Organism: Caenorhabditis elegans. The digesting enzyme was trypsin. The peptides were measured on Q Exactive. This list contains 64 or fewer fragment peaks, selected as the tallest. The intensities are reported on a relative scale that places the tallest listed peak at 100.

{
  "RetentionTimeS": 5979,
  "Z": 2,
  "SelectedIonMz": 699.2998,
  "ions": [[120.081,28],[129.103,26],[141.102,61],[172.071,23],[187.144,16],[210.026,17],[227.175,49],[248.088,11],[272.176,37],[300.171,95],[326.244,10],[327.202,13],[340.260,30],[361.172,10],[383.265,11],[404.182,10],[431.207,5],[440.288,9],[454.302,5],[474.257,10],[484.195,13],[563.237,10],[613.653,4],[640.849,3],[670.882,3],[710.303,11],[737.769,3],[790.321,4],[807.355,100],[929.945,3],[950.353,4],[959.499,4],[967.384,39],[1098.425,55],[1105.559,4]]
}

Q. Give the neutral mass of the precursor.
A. First m/z − 1.00728, then × 2: 1396.585 Da.

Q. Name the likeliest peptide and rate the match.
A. IWMC(cam)PFC(cam)NNR
Posterior probability: 99%

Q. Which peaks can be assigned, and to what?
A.
* 120.081 = imm(F)
* 272.176 = a2+
* 300.171 = b2+
* 404.182 = y6++
* 431.207 = b3+
* 484.195 = y7++
* 563.237 = y4+
* 710.303 = y5+
* 790.321 = y6-NH3+
* 807.355 = y6+
* 950.353 = y7-NH3+
* 967.384 = y7+
* 1098.425 = y8+